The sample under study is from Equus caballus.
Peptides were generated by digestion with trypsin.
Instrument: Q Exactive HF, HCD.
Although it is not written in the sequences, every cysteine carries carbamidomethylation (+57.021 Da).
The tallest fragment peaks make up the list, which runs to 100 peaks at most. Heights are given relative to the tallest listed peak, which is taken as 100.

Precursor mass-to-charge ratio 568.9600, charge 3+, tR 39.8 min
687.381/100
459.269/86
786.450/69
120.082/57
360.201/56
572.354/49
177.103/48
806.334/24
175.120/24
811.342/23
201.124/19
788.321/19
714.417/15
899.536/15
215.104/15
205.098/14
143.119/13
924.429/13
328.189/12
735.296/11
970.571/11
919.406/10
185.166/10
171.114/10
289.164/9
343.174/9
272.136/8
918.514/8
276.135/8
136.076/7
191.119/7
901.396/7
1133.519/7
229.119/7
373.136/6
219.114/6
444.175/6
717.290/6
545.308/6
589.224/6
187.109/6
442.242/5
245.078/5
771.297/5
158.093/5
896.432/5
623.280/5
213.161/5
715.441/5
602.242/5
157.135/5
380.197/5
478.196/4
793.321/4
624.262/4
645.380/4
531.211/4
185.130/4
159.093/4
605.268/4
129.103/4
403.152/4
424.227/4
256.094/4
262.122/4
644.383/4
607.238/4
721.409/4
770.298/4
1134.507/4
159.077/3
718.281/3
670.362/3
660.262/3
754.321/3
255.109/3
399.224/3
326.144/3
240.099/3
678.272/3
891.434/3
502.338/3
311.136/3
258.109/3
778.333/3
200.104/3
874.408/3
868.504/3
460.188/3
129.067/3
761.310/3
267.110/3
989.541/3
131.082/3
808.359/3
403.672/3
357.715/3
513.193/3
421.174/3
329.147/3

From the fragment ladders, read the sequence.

Neutral precursor mass: 1703.858 Da, from m/z 568.9600 at charge 3+.

Stepping through the y ions from the C-terminus, beginning from water plus a proton (19.018):
y1 175.120: +156.102 = R
y2 289.164: +114.044 = N
y3 360.201: +71.037 = A
y4 459.269: +99.068 = V
y5 572.354: +113.085 = L/I
y6 687.381: +115.027 = D
y7 786.450: +99.069 = V
y8 899.536: +113.086 = L/I
y9 970.571: +71.035 = A
End of the y ladder to MH+: 734.29 = an unresolved gap

From the N-terminus, the b series, with one proton (1.007) as its origin:
b2 205.098: +204.091 = a gap consistent with F + G
b3 262.122: +57.024 = G
b5 478.196: +216.074 = a gap consistent with D + T, or E + S
b6 607.238: +129.042 = E
b7 735.296: +128.058 = Q
b8 806.334: +71.038 = A
b? 1133.519: +327.185 = an unresolved gap

Combined: <204.091>G<216.074>EQALVDLVANR. These steps give only the mass of each gap. I and L are not distinguished.

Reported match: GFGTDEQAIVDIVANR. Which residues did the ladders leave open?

204.091 = GF (calculated 204.090)
216.074 = TD (calculated 216.075)
Its calculated mass is 1703.848 Da, and the precursor gives 1703.858.

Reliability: almost certain
Fragment matches: 120.082 = immonium F | 131.082 = GT-CO internal | 143.119 = VA-CO internal | 157.135 = AI-CO internal | 158.093 = y1-NH3 | 159.077 = GT internal | 171.114 = VA internal | 175.120 = y1 | 177.103 = a2 | 185.130 = AI internal | 185.166 = IV-CO internal | 187.109 = VD-CO internal | 200.104 = QA internal | 201.124 = DI-CO internal | 205.098 = b2 | 213.161 = IV internal | 215.104 = VD internal | 229.119 = DI internal | 240.099 = EQ-H2O internal | 245.078 = DE internal | 258.109 = EQ internal | 262.122 = b3 | 272.136 = y2-NH3 | 289.164 = y2 | 311.136 = EQA-H2O internal | 328.189 = IVD internal | 329.147 = EQA internal | 343.174 = y3-NH3 | 360.201 = y3 | 373.136 = DEQ internal | 399.224 = AIVD internal | 421.174 = FGTD internal | 442.242 = y4-NH3 | 444.175 = DEQA internal | 459.269 = y4 | 460.188 = b5-H2O | 478.196 = b5 | 572.354 = y5 | 589.224 = b6-H2O | 607.238 = b6 | 670.362 = y6-NH3 | 687.381 = y6 | 717.290 = b7-H2O | 735.296 = b7 | 786.450 = y7 | 788.321 = b8-H2O | 806.334 = b8 | 899.536 = y8 | 970.571 = y9 | 1133.519 = b11
Probable second peptide in the scan: FAGFPDLITR, charge 2, m/z 568.81; its peaks: 219.114 = b2 | 276.135 = b3 | 502.338 = y4 | 714.417 = y6 | 918.514 = y8 | 989.541 = y9